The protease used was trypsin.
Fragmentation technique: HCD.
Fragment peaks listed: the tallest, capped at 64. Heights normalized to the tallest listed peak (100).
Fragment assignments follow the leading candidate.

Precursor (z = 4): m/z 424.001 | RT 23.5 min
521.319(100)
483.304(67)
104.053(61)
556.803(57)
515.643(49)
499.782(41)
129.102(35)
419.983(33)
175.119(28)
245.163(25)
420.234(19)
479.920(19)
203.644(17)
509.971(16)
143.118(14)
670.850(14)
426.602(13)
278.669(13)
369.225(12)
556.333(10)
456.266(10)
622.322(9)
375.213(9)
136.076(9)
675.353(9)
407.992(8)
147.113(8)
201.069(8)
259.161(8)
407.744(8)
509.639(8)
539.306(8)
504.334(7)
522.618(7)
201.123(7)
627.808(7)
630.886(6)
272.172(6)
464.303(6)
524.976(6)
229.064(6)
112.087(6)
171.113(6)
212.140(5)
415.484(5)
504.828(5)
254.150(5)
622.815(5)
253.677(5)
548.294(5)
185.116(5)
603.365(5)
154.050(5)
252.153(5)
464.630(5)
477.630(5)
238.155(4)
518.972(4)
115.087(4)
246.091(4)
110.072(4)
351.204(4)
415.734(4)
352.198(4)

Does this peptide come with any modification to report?
No, there is none to report.

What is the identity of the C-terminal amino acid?
The residue is arginine (R).

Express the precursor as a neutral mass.
The expression (m/z − 1.00728) × 4 evaluates to 1691.975 Da.

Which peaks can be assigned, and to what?
175.119 (y1), 556.333 (y4), 278.669 (y4^2), 426.602 (y10^3), 483.304 (y12^3), 521.319 (y13^3), 246.091 (b2), 539.306 (y4-17), 630.886 (y10-17^2), 229.064 (b2-17), 104.053 (imm M), 112.087 (imm R-17)

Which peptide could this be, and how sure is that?
MNGINRPLIKPQRR (confidence 0.99)

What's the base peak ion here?
The peak at m/z 521.319 comes from y13^3, that is, the last 13 residues (NGINRPLIKPQRR), charge 3+.

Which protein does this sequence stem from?
Transcription factor GATA-4 (GATA4, P43694), residues 247 to 260.